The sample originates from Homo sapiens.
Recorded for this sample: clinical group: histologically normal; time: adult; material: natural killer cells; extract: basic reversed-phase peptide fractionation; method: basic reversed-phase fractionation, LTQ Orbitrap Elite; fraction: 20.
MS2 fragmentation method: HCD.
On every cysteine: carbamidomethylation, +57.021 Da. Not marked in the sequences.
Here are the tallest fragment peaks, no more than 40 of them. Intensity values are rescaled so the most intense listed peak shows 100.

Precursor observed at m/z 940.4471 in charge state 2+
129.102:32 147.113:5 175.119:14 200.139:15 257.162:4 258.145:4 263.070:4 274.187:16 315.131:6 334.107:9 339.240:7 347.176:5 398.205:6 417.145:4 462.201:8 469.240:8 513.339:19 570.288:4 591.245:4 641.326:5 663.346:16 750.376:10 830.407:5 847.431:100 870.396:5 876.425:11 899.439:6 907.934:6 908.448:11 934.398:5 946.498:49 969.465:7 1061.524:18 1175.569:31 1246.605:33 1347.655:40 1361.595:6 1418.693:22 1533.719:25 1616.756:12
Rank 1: AKM[Oxidation]DATANDVPSPYEVR (prob. 99%)
Modified residues: oxidation on M3; Formula: C79H126N22O29S; Precursor error: +0.8 ppm; Intensity explained: 81%; Cleavages seen: 13 of 16; Source protein: Protein disulfide-isomerase A3 (PDIA3, P30101); Location: 432-448; Protein's organism: Homo sapiens; Observed mass: 1878.880 Da
Identified fragments:
175.119,y1
200.139,b2
257.162,y2-NH3
263.070,int M[Oxidation]D
274.187,y2
334.107,int M[Oxidation]DA
347.176,b3
398.205,b4-CH4SO
462.201,b4
469.240,b5-CH4SO
570.288,b6-CH4SO
641.326,b7-CH4SO
663.346,y5
750.376,y6
830.407,y7-NH3
847.431,y7
870.396,b9-CH4SO
908.448,p-CH4SO++
934.398,b9
946.498,y8
969.465,b10-CH4SO
1061.524,y9
1175.569,y10
1246.605,y11
1347.655,y12
1418.693,y13
1533.719,y14
1616.756,y15-CH4SO